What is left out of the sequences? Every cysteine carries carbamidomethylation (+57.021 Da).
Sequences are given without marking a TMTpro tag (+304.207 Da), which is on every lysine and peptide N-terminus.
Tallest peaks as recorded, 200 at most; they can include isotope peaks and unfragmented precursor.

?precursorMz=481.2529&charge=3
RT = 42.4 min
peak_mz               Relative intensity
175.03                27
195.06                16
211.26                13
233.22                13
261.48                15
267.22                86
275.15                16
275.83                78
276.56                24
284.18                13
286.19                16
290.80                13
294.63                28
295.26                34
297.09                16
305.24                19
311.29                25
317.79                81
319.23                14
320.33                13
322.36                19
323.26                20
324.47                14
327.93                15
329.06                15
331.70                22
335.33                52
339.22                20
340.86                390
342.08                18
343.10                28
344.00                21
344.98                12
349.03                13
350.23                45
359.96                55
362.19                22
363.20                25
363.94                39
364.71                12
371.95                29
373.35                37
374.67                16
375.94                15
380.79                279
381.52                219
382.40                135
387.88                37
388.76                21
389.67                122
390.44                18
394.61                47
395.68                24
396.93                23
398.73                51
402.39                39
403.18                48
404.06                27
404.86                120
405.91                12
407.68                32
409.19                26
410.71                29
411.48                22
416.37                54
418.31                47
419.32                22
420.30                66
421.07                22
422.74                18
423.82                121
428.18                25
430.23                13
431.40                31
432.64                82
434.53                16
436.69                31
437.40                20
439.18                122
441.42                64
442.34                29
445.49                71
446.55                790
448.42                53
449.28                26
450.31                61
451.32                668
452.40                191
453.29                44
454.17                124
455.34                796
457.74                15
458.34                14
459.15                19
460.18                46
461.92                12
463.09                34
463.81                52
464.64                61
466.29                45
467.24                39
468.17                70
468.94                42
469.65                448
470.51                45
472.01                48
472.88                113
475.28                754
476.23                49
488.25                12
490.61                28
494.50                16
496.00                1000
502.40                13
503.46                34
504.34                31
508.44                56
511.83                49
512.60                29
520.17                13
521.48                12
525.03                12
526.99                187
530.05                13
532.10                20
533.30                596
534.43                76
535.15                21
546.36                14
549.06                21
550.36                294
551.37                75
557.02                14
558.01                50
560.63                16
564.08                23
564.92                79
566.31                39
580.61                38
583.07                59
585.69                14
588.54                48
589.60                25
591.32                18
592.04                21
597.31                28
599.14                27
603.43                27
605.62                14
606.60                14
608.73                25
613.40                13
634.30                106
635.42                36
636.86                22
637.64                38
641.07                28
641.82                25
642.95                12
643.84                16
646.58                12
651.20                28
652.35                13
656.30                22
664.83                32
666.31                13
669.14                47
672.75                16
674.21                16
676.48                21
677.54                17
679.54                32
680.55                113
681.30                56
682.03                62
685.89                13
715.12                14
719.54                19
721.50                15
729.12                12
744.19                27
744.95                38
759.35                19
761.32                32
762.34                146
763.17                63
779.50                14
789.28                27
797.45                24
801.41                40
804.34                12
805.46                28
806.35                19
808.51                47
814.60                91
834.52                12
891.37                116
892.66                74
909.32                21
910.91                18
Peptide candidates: {"DLM(+15.99)QTPNFR": "high"}
Modified residues: oxidation on M3; Chemical formula: C56[13C]7H101N15[15N]2O19S; Calculated mass: 1440.7356 Da; Precursor mass error: +0.9 ppm; Intensity explained: 27%; Bonds covered: 4 of 8; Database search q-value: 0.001; Measured neutral mass: 1440.737 Da; Stretches of unproven order: L2-M3, P6-R9
Peak labels:
267.22 y4²⁺
634.30 y5
317.79 y5²⁺
762.34 y6
381.52 y6²⁺
420.30 b1
340.86 b3²⁺
404.86 b4²⁺
455.34 y7²⁺ or b5²⁺
533.30 y4 or b2
891.37 y7-H2O or b5-H2O
475.28 parent-H2O³⁺
635.42 y5 13C
763.17 y6 13C

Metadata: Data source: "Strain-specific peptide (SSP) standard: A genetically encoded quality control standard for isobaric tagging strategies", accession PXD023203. The sample comes from Mus musculus. Digestion was done with trypsin. Acquisition details: instrument Orbitrap Eclipse, fragmentation CID. Fragment m/z values are accurate only to about 0.5.